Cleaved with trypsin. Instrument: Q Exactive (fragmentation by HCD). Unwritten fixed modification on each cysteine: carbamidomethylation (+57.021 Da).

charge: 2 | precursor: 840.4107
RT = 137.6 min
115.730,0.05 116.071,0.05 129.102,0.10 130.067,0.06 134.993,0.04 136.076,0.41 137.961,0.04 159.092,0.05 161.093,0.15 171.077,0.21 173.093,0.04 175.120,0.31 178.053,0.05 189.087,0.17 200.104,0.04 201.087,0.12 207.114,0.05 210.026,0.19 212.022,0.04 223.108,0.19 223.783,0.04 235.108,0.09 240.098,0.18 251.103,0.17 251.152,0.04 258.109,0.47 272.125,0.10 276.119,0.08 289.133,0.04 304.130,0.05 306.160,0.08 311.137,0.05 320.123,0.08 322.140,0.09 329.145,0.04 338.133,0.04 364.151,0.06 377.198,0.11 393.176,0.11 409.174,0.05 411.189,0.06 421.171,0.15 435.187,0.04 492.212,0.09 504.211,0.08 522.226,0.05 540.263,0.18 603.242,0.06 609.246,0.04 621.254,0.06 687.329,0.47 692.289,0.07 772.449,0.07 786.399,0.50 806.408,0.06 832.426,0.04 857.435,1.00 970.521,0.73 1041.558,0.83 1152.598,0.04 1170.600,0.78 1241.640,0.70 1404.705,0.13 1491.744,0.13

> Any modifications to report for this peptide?
None to report.

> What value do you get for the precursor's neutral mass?
Applying (m/z − 1.00728) × 2 yields 1678.807 Da.

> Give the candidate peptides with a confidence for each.
TSSYAEALAVFYAMR [0.99]

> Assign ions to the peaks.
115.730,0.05 [none] 116.071,0.05 [none] 129.102,0.10 [none] 130.067,0.06 [none] 134.993,0.04 [none] 136.076,0.41 [Imm-Y] 137.961,0.04 [none] 159.092,0.05 [none] 161.093,0.15 [a2] 171.077,0.21 [b2-18] 173.093,0.04 [int AE-28] 175.120,0.31 [y1] 178.053,0.05 [none] 189.087,0.17 [b2] 200.104,0.04 [none] 201.087,0.12 [int AE] 207.114,0.05 [int YA-28] 210.026,0.19 [none] 212.022,0.04 [none] 223.108,0.19 [int SY-28] 223.783,0.04 [none] 235.108,0.09 [int YA] 240.098,0.18 [none] 251.103,0.17 [int SY] 251.152,0.04 [none] 258.109,0.47 [b3-18] 272.125,0.10 [int AEA] 276.119,0.08 [b3] 289.133,0.04 [y2-17] 304.130,0.05 [int SYA-18] 306.160,0.08 [y2] 311.137,0.05 [int FY] 320.123,0.08 [int SSY-18] 322.140,0.09 [int SYA] 329.145,0.04 [none] 338.133,0.04 [int SSY] 364.151,0.06 [int YAE] 377.198,0.11 [y3] 393.176,0.11 [none] 409.174,0.05 [int SSYA] 411.189,0.06 [none] 421.171,0.15 [b4-18] 435.187,0.04 [int YAEA] 492.212,0.09 [b5-18] 504.211,0.08 [none] 522.226,0.05 [none] 540.263,0.18 [y4] 603.242,0.06 [none] 609.246,0.04 [none] 621.254,0.06 [b6-18] 687.329,0.47 [y5] 692.289,0.07 [b7-18] 772.449,0.07 [none] 786.399,0.50 [y6] 806.408,0.06 [none] 832.426,0.04 [none] 857.435,1.00 [y7] 970.521,0.73 [y8] 1041.558,0.83 [y9] 1152.598,0.04 [y10-18] 1170.600,0.78 [y10] 1241.640,0.70 [y11] 1404.705,0.13 [y12] 1491.744,0.13 [y13]

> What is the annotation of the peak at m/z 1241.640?
The signal at m/z 1241.640 corresponds to y11, namely the last 11 residues (AEALAVFYAMR), charge 1+.